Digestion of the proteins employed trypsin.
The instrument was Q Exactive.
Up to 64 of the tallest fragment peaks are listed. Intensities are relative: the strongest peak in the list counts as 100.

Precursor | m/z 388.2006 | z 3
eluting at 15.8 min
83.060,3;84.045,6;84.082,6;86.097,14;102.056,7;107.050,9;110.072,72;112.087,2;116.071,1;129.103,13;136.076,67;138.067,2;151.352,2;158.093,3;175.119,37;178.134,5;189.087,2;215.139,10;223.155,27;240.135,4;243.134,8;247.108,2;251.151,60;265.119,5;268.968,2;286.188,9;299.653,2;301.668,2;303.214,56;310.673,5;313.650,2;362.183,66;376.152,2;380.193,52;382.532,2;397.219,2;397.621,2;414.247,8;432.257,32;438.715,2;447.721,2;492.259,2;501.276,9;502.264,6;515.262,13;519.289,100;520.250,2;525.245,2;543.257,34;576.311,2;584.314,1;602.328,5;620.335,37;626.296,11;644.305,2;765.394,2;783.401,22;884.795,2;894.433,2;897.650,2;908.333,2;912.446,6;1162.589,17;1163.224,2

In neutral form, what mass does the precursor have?
1161.580 Da. Working: subtract the proton mass 1.00728 from the m/z, then multiply by 3.

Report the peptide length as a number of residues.
Number of residues: 9.

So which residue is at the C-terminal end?
R = arginine.

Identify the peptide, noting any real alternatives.
HLEYTSEKR
Estimated probability: 0.99

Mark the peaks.
mz,ion
175.119,y1
303.214,y2
432.257,y3
519.289,y4
620.335,y5
310.673,y5++
783.401,y6
912.446,y7
251.151,b2
380.193,b3
543.257,b4
644.305,b5
158.093,y1-NH3
286.188,y2-NH3
414.247,y3-H2O
501.276,y4-H2O
502.264,y4-NH3
602.328,y5-H2O
301.668,y5-H2O++
765.394,y6-H2O
894.433,y7-H2O
447.721,y7-H2O++
362.183,b3-H2O
525.245,b4-H2O
626.296,b5-H2O
313.650,b5-H2O++
223.155,a2
515.262,a4
1162.589,p
189.087,TS internal
215.139,LE-CO internal
243.134,LE internal
247.108,YT-H2O internal
265.119,YT internal
84.045,immonium E-H2O
84.082,immonium K-NH3
86.097,immonium L/I
102.056,immonium E
110.072,immonium H
112.087,immonium R-NH3
136.076,immonium Y

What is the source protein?
Elongation factor Tu (tufA, A0A0B7GXP9, Treponema phagedenis), residues 67 to 75.

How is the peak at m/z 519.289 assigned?
Assignment for m/z 519.289: y4, i.e. the last 4 residues (SEKR), charge 1+.

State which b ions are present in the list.
b2, b3, b4 and b5.